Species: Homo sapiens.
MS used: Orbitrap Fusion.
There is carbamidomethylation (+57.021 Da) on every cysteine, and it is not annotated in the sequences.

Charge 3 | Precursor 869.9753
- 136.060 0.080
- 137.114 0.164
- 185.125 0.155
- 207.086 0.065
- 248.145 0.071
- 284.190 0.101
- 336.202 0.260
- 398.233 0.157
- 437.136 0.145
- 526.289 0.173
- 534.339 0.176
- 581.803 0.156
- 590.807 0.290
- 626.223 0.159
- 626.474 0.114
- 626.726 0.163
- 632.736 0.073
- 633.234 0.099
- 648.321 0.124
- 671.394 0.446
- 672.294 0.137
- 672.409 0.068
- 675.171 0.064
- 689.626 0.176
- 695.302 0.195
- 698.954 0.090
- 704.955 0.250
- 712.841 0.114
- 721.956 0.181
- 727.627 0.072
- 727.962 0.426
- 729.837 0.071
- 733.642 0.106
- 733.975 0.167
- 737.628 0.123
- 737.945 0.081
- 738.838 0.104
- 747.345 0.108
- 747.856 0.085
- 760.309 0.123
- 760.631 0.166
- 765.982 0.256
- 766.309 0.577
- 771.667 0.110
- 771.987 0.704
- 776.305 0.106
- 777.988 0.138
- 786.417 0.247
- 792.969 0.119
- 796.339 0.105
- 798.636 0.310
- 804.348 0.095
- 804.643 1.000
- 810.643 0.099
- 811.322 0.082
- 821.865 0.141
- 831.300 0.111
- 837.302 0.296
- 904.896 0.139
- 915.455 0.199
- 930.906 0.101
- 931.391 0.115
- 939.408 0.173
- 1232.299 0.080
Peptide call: DDS[+79.9663]HS[+79.9663]AEDS[+79.9663]EDEK[+8.0142]EDHK[+8.0142]NVR[+10.0083]
Confidence in the match: secure
Monoisotopic mass: 2606.9047 Da | Precursor error: -0.2 ppm | Bond coverage: 12 of 19 | Protein's organism: Homo sapiens | Neutral mass: 2606.904 Da
Ions assigned: 185.125: y1, 284.190: y2, 398.233: y3, 534.339: y4, 671.394: y5, 336.202: y5++, 786.417: y6, 915.455: y7, 526.289: y8++, 590.807: y9++, 648.321: y10++, 712.841: y11++, 796.339: y12++, 581.803: y9-H2O++, 747.345: y12-H3PO4++, 904.896: y15-H3PO4++, 437.136: b4-H3PO4, 675.171: b6-H3PO4, 837.302: precursor-H3PO4+++, 672.409: y5 iso1, 747.856: y12-H3PO4++ iso1